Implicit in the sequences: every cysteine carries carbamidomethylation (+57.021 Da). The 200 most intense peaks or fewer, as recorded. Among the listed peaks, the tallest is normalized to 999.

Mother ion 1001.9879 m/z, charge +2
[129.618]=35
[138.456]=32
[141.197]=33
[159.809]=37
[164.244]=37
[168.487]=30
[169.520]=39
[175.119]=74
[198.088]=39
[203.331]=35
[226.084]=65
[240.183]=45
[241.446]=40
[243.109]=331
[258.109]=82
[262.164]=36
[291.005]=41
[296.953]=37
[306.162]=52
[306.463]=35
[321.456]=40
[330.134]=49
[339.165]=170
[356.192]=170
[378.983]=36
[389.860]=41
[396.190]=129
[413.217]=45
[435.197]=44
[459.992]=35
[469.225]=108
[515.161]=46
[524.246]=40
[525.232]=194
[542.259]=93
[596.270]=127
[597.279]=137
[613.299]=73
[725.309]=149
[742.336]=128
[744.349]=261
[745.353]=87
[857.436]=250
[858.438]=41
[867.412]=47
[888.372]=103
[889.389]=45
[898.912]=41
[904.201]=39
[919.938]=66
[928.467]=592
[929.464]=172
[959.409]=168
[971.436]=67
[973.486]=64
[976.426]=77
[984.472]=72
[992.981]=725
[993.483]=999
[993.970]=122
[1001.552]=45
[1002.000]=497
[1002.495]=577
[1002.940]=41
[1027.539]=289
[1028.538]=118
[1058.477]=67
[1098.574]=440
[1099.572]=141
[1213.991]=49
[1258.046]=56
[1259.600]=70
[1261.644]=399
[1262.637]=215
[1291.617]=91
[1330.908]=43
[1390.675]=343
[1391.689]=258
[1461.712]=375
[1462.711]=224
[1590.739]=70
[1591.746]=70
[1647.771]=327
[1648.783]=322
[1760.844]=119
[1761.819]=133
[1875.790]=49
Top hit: QNLGEAEYAVALFQYMR
Match probability: 0.99
Mods: none; Elemental formula: C90H135N23O27S; Theoretical neutral mass: 2001.9618 Da; Error: -0.3 ppm; Share of listed intensity explained: 75%; Backbone bonds with an ion: 15 of 16; Species: Schizosaccharomyces pombe; Observed mass: 2001.961 Da; Order not shown by the fragments: Q1-N2
Peak identities:
175.119	y1
226.084	b2-NH3
243.109	b2
258.109	internal-GEA
306.162	y2
339.165	b3-NH3
356.192	b3
396.190	b4-NH3
413.217	b4
469.225	y3
524.246	b5-H2O
525.232	b5-NH3
542.259	b5
596.270	b6-NH3
597.279	y4
613.299	b6
725.309	b7-NH3
742.336	b7
744.349	y5
745.353	y5 M+1
857.436	y6
858.438	y6 M+1
888.372	b8-NH3
928.467	y7
929.464	y7 M+1
959.409	b9-NH3
976.426	b9
992.981	p-H2O 2+
993.483	p-NH3 2+
1027.539	y8
1028.538	y8 M+1
1058.477	b10-NH3
1098.574	y9
1099.572	y9 M+1
1261.644	y10
1262.637	y10 M+1
1390.675	y11
1391.689	y11 M+1
1461.712	y12
1462.711	y12 M+1
1590.739	y13
1591.746	y13 M+1
1647.771	y14
1648.783	y14 M+1
1760.844	y15

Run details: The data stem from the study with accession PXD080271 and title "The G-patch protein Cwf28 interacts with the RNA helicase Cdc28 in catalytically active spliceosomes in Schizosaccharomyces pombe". Taxon: Schizosaccharomyces pombe. Recorded for this sample: strain: h- cwf28-TAP::KanMX4; genotype: Cwf28 C-terminally TAP-tagged; material: tandem affinity purification eluate from cells; treatment: bait: Cwf28-TAP; medium: YE + 5S, 32 °C; extract: tandem affinity purification, tryptic digest. Cleaved with trypsin. Instrument: LTQ Orbitrap Elite (fragmentation by HCD).